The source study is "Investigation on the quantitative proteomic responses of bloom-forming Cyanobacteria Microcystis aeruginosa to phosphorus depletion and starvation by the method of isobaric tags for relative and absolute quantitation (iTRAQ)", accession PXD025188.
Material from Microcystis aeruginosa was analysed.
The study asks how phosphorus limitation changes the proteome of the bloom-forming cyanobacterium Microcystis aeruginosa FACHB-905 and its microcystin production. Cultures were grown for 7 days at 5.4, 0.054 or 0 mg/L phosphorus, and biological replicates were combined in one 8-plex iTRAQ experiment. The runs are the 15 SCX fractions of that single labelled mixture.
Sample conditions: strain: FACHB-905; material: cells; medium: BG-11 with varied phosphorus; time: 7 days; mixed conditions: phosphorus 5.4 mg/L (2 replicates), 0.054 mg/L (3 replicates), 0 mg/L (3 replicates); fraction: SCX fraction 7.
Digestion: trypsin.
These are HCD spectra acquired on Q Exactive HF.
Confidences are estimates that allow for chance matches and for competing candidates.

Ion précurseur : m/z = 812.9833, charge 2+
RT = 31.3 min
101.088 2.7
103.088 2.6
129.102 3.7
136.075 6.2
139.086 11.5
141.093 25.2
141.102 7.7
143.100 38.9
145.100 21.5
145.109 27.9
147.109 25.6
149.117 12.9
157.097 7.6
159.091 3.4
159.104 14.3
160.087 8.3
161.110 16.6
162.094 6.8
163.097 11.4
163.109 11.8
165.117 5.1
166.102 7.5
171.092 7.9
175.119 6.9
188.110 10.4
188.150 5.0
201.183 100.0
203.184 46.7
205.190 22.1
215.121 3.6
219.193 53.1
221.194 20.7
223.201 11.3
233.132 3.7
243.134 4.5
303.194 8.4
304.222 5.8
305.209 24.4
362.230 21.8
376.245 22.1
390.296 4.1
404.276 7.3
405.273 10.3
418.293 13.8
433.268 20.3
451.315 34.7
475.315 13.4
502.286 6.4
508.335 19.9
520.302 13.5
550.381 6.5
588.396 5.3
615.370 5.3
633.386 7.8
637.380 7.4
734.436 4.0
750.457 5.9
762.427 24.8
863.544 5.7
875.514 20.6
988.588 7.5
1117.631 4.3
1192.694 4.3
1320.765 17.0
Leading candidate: [iTRAQ8plex]-GASLELLEGK[iTRAQ8plex]
Conf.: 99%
Modifications: an iTRAQ 8-plex tag on the N-terminus and an iTRAQ 8-plex tag on K10
Molecular formula: C58[13C]14H125N17[15N]2O22
Calculated mass: 1623.9657 Da
Explained intensity: 26%
Bond coverage: 9 of 9
Protein match: Phosphoglycerate kinase (pgk, B0JT86)
Identified fragments:
101.088 2.7 = unassigned
103.088 2.6 = unassigned
129.102 3.7 = unassigned
136.075 6.2 = unassigned
139.086 11.5 = unassigned
141.093 25.2 = unassigned
141.102 7.7 = unassigned
143.100 38.9 = unassigned
145.100 21.5 = unassigned
145.109 27.9 = unassigned
147.109 25.6 = unassigned
149.117 12.9 = unassigned
157.097 7.6 = unassigned
159.091 3.4 = unassigned
159.104 14.3 = unassigned
160.087 8.3 = unassigned
161.110 16.6 = unassigned
162.094 6.8 = unassigned
163.097 11.4 = unassigned
163.109 11.8 = unassigned
165.117 5.1 = unassigned
166.102 7.5 = unassigned
171.092 7.9 = unassigned
175.119 6.9 = unassigned
188.110 10.4 = unassigned
188.150 5.0 = unassigned
201.183 100.0 = unassigned
203.184 46.7 = unassigned
205.190 22.1 = unassigned
215.121 3.6 = unassigned
219.193 53.1 = unassigned
221.194 20.7 = unassigned
223.201 11.3 = unassigned
233.132 3.7 = unassigned
243.134 4.5 = unassigned
303.194 8.4 = unassigned
304.222 5.8 = unassigned
305.209 24.4 = cleaved tag
362.230 21.8 = b1
376.245 22.1 = unassigned
390.296 4.1 = unassigned
404.276 7.3 = unassigned
405.273 10.3 = a2
418.293 13.8 = unassigned
433.268 20.3 = b2
451.315 34.7 = y1
475.315 13.4 = unassigned
502.286 6.4 = b3-H2O
508.335 19.9 = y2
520.302 13.5 = b3
550.381 6.5 = unassigned
588.396 5.3 = unassigned
615.370 5.3 = b4-H2O
633.386 7.8 = b4
637.380 7.4 = y3
734.436 4.0 = unassigned
750.457 5.9 = y4
762.427 24.8 = b5
863.544 5.7 = y5
875.514 20.6 = b6
988.588 7.5 = b7
1117.631 4.3 = b8
1192.694 4.3 = y8
1320.765 17.0 = unassigned